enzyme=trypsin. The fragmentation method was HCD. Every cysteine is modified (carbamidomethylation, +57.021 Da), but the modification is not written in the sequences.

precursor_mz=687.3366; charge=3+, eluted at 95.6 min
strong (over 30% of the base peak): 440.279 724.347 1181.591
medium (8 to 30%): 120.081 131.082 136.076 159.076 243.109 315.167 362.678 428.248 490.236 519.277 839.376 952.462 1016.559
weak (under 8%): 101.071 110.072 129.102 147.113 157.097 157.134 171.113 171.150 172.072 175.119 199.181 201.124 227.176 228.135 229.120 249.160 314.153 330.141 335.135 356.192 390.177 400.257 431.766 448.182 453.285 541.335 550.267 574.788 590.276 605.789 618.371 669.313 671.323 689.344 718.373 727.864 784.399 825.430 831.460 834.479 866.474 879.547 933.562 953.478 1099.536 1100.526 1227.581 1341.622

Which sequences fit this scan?
SANGYLLNQFLDPHSNNR
Est. probability: 99%

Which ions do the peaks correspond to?
imm. Q = 101.07; imm. H = 110.07; imm. F = 120.08; a2 = 131.08; imm. Y = 136.08; b2 = 159.08; y1 = 175.12; ANG internal = 243.11; y5 2+ = 314.15; b4 = 330.14; NGY internal = 335.14; LNQ internal = 356.19; y6 2+ = 362.68; NQF internal = 390.18; y4 = 490.24; y9 2+ = 550.27; y10-NH3 2+ = 605.79; y11 2+ = 671.32; y6 = 724.35; y12 2+ = 727.86; y13 2+ = 784.40; y7 = 839.38; y8 = 952.46; y9 = 1099.54; y10 = 1227.58; y11 = 1341.62

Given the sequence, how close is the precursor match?
The error is +0.4 ppm, given a calculated m/z of 687.3363.